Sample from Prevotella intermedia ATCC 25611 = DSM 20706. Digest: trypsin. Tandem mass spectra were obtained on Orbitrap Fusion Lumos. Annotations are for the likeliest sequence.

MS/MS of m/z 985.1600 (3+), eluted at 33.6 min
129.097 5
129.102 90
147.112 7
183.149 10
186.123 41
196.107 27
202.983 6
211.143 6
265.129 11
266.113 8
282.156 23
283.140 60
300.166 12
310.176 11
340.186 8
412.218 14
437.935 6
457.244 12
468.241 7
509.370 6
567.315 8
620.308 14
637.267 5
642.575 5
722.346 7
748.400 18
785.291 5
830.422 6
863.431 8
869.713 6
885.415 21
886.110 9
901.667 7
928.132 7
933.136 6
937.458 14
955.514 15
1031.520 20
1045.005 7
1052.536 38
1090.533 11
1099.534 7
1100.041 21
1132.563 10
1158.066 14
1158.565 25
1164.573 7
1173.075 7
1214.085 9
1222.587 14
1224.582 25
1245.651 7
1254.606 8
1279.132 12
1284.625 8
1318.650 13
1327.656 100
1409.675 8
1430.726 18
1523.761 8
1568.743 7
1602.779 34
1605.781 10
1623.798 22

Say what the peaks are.
147.11 [y1 +K] | 310.18 [y2 +Y] | 457.24 [y3 +F] | 620.31 [y4 +Y] | 748.40 [y5 +K] | 863.43 [y6 +D] | 1031.52 [y8 +PA] | 1132.56 [y9 +T] | 1245.65 [y10 +I] | 1430.73 [y12 +GQ] | 1602.78 [y14 +GD] | 937.46 [y16^2+ +RN(deam)] | 1158.07 [y21^2+] | 1222.59 [y22^2+ +E] | 1279.13 [y23^2+ +I] | 1327.66 [y24^2+ +P] | 300.17 [b3 +NGK] | 129.10 [y1-H2O] | 1214.09 [y22-NH3^2+] | 1318.65 [y24-H2O^2+] | 282.16 [b3-H2O] | 283.14 [b3-NH3] | 183.15 [PI-CO internal] | 186.12 [GK internal] | 211.14 [PI internal] | 340.19 [PIE internal] | 412.22 [PADK internal] | 468.24 [PIEGA internal] | 567.32 [PIEGAV internal] | 722.35 [PADKYF internal] | 1158.57 [y21^2+ M+1]

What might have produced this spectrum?
NGKPIEGAVVDRN(deam)GDGQITPADKYFYK
ID confidence: strong